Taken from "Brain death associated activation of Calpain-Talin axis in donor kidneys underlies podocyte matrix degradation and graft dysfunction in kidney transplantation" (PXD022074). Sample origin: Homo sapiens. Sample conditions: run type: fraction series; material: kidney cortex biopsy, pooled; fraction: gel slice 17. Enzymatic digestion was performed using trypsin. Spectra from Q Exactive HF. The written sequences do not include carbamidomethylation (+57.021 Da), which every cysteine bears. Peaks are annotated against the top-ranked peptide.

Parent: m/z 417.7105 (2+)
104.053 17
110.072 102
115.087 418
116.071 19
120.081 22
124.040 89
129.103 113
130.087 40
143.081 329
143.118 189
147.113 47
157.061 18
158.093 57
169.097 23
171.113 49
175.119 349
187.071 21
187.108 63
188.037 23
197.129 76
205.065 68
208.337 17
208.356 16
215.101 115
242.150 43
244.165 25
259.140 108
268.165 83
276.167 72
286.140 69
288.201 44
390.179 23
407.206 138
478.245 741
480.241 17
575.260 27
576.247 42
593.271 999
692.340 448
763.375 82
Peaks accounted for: 175.119 = y1 +R; 276.167 = y2 +T; 407.206 = y3 +M; 478.245 = y4 +A; 593.271 = y5 +D; 692.340 = y6 +V; 763.375 = y7 +A; 143.081 = b2 +AA; 242.150 = b3 +V; 158.093 = y1-NH3; 259.140 = y2-NH3; 390.179 = y3-NH3; 575.260 = y5-H2O; 576.247 = y5-NH3; 115.087 = a2; 143.118 = AV-CO internal; 171.113 = AV internal; 187.071 = DA internal; 187.108 = VD-CO internal; 215.101 = VD internal; 286.140 = AVD internal; 104.053 = imm. M
Possible identities:
* AAVDAMTR | 0.99
Chemical formula: C33H59N11O12S
Mass error: -0.1 ppm
Backbone bonds with an ion: 7 of 7
Protein: Peroxisomal 2,4-dienoyl-CoA reductase [(3E)-enoyl-CoA-producing] (DECR2, Q9NUI1)
Residues: 183-190
Precursor neutral mass: 833.406 Da